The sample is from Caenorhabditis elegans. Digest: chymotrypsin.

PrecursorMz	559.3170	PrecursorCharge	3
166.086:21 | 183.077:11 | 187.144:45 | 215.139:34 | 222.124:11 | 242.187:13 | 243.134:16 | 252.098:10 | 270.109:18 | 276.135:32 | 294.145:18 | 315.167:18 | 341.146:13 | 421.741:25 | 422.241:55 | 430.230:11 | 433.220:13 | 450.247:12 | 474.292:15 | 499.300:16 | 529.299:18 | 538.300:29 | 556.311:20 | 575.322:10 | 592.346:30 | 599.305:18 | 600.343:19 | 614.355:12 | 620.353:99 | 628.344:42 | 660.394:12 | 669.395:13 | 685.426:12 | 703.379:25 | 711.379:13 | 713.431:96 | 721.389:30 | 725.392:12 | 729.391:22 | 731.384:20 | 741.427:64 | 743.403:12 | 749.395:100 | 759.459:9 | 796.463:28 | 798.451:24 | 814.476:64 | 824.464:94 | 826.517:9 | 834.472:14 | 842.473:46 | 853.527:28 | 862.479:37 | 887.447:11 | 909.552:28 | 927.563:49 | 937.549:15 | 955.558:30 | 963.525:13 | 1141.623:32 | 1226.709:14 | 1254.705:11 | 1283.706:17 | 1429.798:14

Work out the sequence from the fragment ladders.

Precursor (3+) at m/z 559.3170: neutral mass 1674.929 Da.

We read the y series from the C-terminus, starting from water plus a proton (19.018):
y1 166.086: +147.068 = F
y2 294.145: +128.059 = Q
y3 422.241: +128.096 = K
y5 592.346: +170.105 = a gap consistent with A + V, or G + L/I
y6 721.389: +129.043 = E
y7 834.472: +113.083 = L/I
Mass difference, last y ion to MH+: 841.46 = a gap, left open

b series, N-terminal end first, starting from the mass of a proton (1.007):
b? 499.300: +498.293 = a gap, left open
b? 628.344: +129.044 = E
b? 741.427: +113.083 = L/I
b? 842.473: +101.046 = T
b? 955.558: +113.085 = L/I
b? 1141.623: +186.065 = a gap consistent with W, or A + D, or E + G
b? 1254.705: +113.082 = L/I
What remains between the final b ion and the whole peptide (MH+, less water)? 403.22 = a gap, left open

Between the cleavages of b 1141.623 and y 592.346, by the precursor mass: 57.03 = G

That gives [gap 498.293]ELTLEGLKQF; these steps do not settle the rest. I and L are not distinguished.

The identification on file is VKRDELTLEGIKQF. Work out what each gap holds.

498.293 = VKRD (calculated 498.291)
Its calculated mass is 1674.930 Da, and the precursor gives 1674.929.

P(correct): 0.99
Fragment matches:
166.09,y1
276.14,y2-H2O
294.15,y2
421.74,b7^2
422.24,y3
499.30,b4
575.32,y5-NH3
592.35,y5
600.34,a5
628.34,b5
703.38,y6-H2O
713.43,a6
721.39,y6
741.43,b6
814.48,a7
824.46,b7-H2O
834.47,y7
842.47,b7
927.56,a8
937.55,b8-H2O
955.56,b8
1141.62,b10
1226.71,a11
1254.71,b11